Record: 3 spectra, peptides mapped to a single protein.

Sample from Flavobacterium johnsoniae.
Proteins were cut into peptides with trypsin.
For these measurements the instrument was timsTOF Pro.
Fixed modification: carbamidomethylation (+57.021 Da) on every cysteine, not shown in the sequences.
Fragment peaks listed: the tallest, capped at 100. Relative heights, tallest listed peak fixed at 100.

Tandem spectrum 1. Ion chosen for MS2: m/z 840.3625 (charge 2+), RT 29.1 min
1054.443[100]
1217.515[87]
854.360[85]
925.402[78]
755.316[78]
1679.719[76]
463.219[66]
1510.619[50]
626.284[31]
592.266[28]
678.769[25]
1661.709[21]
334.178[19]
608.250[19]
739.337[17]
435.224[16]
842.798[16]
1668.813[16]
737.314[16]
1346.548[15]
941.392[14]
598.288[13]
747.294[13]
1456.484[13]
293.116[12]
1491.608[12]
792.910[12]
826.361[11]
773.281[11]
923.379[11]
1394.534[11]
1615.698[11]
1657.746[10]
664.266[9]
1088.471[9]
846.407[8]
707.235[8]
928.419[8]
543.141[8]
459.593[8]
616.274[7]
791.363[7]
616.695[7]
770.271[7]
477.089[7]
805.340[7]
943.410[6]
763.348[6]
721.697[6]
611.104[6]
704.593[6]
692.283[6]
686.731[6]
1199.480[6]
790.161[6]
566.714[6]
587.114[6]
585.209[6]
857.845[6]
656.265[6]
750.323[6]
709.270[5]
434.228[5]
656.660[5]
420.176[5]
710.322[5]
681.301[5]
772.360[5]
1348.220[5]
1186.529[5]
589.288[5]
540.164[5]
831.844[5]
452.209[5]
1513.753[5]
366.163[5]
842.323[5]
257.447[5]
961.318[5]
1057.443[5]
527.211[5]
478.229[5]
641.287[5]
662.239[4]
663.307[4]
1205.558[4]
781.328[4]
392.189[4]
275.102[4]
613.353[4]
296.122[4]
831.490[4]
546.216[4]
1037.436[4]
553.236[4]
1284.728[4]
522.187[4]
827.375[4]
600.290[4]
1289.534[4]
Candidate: AVYEYEADFNSESR, 99%
Labelled peaks: [(1054.443, "y9"), (1217.515, "y10"), (854.360, "y7"), (925.402, "y8"), (755.316, "b6"), (1679.719, "prec"), (463.219, "b4"), (626.284, "b5"), (592.266, "y5"), (334.178, "b3"), (739.337, "y6"), (435.224, "a4"), (737.314, "b6-18"), (1346.548, "y11"), (941.392, "b8"), (598.288, "a5"), (293.116, "internal YE"), (1491.608, "y12-18"), (826.361, "b7"), (923.379, "b8-18"), (1088.471, "b9"), (1199.480, "y10-18"), (831.844, "prec-17^2"), (478.229, "y4"), (275.102, "internal YE-18"), (1289.534, "b11")]

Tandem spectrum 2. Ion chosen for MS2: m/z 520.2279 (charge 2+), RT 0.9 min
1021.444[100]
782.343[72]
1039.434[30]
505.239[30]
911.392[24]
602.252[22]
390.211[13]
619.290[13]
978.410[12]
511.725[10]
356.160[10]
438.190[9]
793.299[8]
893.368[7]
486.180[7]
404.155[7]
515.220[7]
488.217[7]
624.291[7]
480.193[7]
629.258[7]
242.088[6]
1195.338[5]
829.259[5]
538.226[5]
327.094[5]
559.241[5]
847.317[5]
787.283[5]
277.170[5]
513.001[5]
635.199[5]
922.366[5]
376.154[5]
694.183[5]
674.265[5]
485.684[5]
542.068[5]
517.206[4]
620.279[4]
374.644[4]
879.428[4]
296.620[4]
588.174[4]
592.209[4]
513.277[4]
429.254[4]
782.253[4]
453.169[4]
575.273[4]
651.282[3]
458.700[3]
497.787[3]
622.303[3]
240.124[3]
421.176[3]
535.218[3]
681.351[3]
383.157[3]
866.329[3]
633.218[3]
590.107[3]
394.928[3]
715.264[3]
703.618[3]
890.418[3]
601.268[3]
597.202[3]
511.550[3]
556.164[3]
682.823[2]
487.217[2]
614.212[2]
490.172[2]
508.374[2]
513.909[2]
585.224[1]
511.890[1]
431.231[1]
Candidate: QEYNDNTR, 99%
Labelled peaks: [(782.343, "y6"), (505.239, "y4"), (911.392, "y7"), (602.252, "y5-17"), (390.211, "y3"), (619.290, "y5"), (893.368, "y7-18"), (404.155, "b3-17"), (488.217, "y4-17"), (847.317, "b7-18"), (517.206, "b4-18"), (421.176, "b3"), (535.218, "b4"), (383.157, "y6-17^2"), (633.218, "b5-17"), (601.268, "y5-18")]

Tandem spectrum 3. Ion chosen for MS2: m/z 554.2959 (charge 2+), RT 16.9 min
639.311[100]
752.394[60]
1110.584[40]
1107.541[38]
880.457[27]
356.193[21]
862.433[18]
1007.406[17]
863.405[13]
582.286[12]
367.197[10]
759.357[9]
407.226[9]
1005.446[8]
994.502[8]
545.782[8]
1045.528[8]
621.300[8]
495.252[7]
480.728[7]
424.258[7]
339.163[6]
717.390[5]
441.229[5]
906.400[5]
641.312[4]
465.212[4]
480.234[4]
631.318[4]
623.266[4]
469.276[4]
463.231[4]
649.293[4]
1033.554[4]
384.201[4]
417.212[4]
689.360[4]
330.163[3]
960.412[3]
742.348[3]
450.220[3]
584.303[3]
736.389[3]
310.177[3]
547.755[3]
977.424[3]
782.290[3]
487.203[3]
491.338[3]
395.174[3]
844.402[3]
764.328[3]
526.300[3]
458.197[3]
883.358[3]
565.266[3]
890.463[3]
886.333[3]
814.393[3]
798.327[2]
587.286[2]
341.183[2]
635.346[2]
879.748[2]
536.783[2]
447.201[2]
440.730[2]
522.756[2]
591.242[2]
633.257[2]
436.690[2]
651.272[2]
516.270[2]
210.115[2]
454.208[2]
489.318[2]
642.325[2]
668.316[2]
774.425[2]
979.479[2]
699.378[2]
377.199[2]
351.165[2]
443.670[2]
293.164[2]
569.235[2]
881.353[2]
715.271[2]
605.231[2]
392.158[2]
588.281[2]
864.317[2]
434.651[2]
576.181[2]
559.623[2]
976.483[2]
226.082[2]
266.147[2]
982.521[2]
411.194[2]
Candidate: LNQLGSQGYK, 99%
Labelled peaks: [(639.311, "y6"), (752.394, "y7"), (880.457, "y8"), (356.193, "b3"), (862.433, "y8-18"), (582.286, "y5"), (367.197, "y3"), (994.502, "y9"), (545.782, "prec-17^2"), (621.300, "y6-18"), (495.252, "y4"), (339.163, "b3-17"), (469.276, "b4"), (310.177, "y2"), (526.300, "b5"), (565.266, "y5-17"), (440.730, "y8^2"), (976.483, "y9-18")]

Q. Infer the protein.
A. SusC-like TonB-dependent receptor (Fjoh_2008, A5FIC5).

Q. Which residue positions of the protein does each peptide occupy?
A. LNQLGSQGYK (432-441), QEYNDNTR (705-712), AVYEYEADFNSESR (1107-1120).

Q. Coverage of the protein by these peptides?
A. 3%, that is 32 of 1198 residues.